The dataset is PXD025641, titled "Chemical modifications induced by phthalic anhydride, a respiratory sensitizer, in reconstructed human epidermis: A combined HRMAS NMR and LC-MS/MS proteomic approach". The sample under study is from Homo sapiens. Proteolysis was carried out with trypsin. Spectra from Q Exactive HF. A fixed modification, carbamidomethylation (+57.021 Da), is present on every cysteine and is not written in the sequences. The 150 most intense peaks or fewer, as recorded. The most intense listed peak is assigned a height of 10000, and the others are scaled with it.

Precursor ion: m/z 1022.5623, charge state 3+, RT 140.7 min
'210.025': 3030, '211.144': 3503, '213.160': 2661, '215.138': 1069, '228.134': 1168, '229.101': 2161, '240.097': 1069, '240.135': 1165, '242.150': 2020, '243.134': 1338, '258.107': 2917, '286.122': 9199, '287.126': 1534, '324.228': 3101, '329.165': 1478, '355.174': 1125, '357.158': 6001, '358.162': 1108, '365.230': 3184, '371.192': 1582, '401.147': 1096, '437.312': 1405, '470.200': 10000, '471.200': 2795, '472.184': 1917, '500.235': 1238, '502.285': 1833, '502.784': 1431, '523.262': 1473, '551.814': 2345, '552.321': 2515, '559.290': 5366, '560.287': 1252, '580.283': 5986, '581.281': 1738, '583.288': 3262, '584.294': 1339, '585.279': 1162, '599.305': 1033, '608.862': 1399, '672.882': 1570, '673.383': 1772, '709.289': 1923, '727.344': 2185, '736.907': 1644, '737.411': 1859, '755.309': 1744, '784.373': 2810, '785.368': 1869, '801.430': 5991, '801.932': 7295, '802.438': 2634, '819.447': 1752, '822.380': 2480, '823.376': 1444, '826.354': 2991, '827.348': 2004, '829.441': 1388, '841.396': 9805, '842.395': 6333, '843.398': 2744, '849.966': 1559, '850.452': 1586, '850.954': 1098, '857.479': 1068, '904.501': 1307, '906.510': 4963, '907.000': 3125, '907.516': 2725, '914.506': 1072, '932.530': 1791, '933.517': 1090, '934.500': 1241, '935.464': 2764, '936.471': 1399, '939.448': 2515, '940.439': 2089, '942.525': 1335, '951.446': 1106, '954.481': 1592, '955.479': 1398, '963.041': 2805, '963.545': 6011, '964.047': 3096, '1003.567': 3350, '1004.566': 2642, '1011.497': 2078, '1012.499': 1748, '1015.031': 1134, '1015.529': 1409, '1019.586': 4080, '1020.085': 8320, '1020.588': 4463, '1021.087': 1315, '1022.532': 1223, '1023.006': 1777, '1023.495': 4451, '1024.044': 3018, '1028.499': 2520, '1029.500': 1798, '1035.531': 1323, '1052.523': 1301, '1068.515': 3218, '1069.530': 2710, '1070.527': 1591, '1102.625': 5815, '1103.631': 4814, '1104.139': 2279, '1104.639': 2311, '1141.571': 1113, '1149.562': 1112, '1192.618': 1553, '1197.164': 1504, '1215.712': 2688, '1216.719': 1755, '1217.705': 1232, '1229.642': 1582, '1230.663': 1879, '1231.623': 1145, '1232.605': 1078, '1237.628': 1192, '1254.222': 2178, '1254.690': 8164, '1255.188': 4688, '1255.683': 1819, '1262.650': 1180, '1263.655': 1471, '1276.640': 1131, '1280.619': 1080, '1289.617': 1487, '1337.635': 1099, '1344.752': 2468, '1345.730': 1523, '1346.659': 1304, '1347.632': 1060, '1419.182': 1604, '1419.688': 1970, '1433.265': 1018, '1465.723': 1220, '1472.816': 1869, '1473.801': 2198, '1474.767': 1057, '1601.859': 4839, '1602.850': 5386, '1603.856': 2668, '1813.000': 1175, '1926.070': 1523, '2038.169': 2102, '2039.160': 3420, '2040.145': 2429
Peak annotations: 242.150: int(GAL), 286.122: int(PMG), 287.126: int(PMG) 13C, 324.228: int(PII), 357.158: int(PMGA), 358.162: int(EEV), 365.230: b3, 371.192: int(LEQ), 401.147: int(DPMG), 437.312: int(PIIL), 500.235: int(LEQE), 502.285: b9(2+), 502.784: b9(2+) 13C, 551.814: b10(2+), 552.321: b10(2+) 13C, 559.290: y6, 672.882: b12(2+), 673.383: b12(2+) 13C, 736.907: b13(2+), 737.411: b13(2+) 13C, 801.430: b14(2+), 801.932: b14(2+) 13C, 802.438: b14(2+) 13C2, 819.447: b7, 849.966: b15(2+), 906.510: b16(2+), 914.506: b8-H2O, 932.530: b8, 963.041: b17(2+), 963.545: b17(2+) 13C, 964.047: b17(2+) 13C2, 1003.567: b9, 1004.566: b9 13C, 1019.586: b18(2+), 1020.085: b18(2+) 13C, 1020.588: b18(2+) 13C2, 1021.087: b18(2+) 13C3, 1028.499: y10, 1029.500: y10 13C, 1102.625: b10, 1103.631: b10 13C, 1104.639: b10 13C2, 1141.571: y11, 1215.712: b11, 1216.719: b11 13C, 1344.752: b12, 1472.816: b13, 1601.859: b14, 1602.850: b14 13C, 1603.856: b14 13C2, 2038.169: b18, 2039.160: b18 13C
Putative peptide: KHVPEEVLAVLEQEPIILPAWDPMGALA
Confidence in the match: 0.90
Runners-up: -
Error: +11.2 ppm | Matched intensity: 44% | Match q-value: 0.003 | Organism: Homo sapiens | Neutral mass: 3064.665 Da | Order not shown by the fragments: K1-V3, P4-V7, P19-D22, P23-A28